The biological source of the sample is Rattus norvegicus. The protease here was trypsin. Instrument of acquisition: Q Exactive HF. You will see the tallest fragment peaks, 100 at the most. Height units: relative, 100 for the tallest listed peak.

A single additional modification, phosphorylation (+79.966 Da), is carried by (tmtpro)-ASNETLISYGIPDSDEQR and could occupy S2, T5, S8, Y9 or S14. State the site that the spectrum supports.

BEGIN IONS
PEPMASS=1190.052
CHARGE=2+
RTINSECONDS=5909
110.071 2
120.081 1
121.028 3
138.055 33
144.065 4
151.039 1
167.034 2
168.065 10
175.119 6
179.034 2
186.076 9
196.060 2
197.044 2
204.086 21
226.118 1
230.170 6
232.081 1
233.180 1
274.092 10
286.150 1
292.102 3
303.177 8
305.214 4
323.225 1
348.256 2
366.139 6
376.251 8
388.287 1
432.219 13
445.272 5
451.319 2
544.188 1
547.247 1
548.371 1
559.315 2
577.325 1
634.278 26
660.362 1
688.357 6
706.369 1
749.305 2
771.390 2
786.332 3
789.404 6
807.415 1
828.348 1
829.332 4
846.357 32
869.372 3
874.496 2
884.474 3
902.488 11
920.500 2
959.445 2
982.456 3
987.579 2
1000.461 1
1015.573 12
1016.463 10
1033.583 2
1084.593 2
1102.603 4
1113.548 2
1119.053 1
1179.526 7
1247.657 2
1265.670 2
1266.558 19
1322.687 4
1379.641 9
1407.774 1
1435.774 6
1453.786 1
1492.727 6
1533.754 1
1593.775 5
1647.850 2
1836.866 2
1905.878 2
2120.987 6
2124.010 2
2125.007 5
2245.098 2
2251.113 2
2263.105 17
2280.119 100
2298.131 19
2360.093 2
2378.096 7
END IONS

The peptide is (tmtpro)-AS(ph)NETLISYGIPDSDEQR; the site is S2. Localization to S2 is in line with b(4) at 786.332, y(14) at 1593.775 and y(16) at 1836.866; localization to T5 is not. Ion evidence (y(11) at 1266.558, y(12) at 1379.641 and y(13) at 1492.727) fits S2, not S8. y(10) at 1179.526, y(11) at 1266.558 and y(12) at 1379.641 can be explained by S2 but not by Y9.

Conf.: very strong, 99%
Matched peaks:
* 175.119 = y(1)
* 286.150 = y(2)-NH3
* 303.177 = y(2)
* 305.214 = tag ion
* 348.256 = a(1)
* 376.251 = b(1)
* 432.219 = y(3)
* 445.272 = b(2)-H3PO4
* 544.188 = int(PDSDE)
* 547.247 = y(4)
* 559.315 = b(3)-H3PO4
* 634.278 = y(5)
* 688.357 = b(4)-H3PO4
* 749.305 = y(6)
* 786.332 = b(4)
* 789.404 = b(5)-H3PO4
* 828.348 = y(7)-H2O
* 829.332 = y(7)-NH3
* 846.357 = y(7)
* 869.372 = b(5)-H2O
* 902.488 = b(6)-H3PO4
* 959.445 = y(8)
* 982.456 = b(6)-H2O
* 1000.461 = b(6)
* 1015.573 = b(7)-H3PO4
* 1016.463 = y(9)
* 1102.603 = b(8)-H3PO4
* 1113.548 = b(7)
* 1179.526 = y(10)
* 1265.670 = b(9)-H3PO4
* 1266.558 = y(11)
* 1322.687 = b(10)-H3PO4
* 1379.641 = y(12)
* 1435.774 = b(11)-H3PO4
* 1492.727 = y(13)
* 1533.754 = b(11)
* 1593.775 = y(14)
* 1647.850 = b(13)-H3PO4
* 1836.866 = y(16)
* 1905.878 = y(17)-H3PO4